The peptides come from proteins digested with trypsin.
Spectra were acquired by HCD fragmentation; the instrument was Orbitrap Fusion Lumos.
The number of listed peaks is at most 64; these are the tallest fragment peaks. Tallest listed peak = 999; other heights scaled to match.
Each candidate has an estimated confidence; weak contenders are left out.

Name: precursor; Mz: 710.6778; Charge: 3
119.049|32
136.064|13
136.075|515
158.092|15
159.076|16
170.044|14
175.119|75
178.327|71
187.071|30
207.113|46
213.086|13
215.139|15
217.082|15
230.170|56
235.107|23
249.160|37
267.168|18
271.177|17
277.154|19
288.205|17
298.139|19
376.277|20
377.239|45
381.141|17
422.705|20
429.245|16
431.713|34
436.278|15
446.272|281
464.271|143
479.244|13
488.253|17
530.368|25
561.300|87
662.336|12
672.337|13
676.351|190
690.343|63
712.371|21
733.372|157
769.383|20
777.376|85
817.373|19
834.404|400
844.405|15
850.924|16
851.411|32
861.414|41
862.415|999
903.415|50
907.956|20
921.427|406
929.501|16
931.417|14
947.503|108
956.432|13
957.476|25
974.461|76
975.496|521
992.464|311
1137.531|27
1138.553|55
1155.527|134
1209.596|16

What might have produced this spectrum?
1. [+229.1629]-FSPDGELYASGSEDGTLR	99%

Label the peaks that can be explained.
175.119 (y1) | 288.205 (y2) | 446.272 (y4) | 561.300 (y5) | 690.343 (y6) | 777.376 (y7) | 921.427 (y9) | 992.464 (y10) | 1155.527 (y11) | 377.239 (b1) | 464.271 (b2) | 676.351 (b4) | 733.372 (b5) | 862.415 (b6) | 975.496 (b7) | 1138.553 (b8) | 1209.596 (b9) | 158.092 (y1-NH3) | 271.177 (y2-NH3) | 429.245 (y4-NH3) | 672.337 (y6-H2O) | 817.373 (y8-NH3) | 903.415 (y9-H2O) | 974.461 (y10-H2O) | 844.405 (b6-H2O) | 436.278 (a2) | 947.503 (a7) | 159.076 (internal-AS) | 187.071 (internal-GE) | 207.113 (internal-YA-CO) | 213.086 (internal-PD) | 215.139 (internal-TL) | 217.082 (internal-SE) | 235.107 (internal-YA) | 249.160 (internal-LY-CO) | 277.154 (internal-LY) | 136.075 (Y immonium) | 230.170 (intact tag)

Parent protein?
Serine-threonine kinase receptor-associated protein (STRAP, Q9Y3F4), residues 273 to 290.

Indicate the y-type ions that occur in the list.
y1, y2, y4, y5, y6, y7, y9, y10 and y11.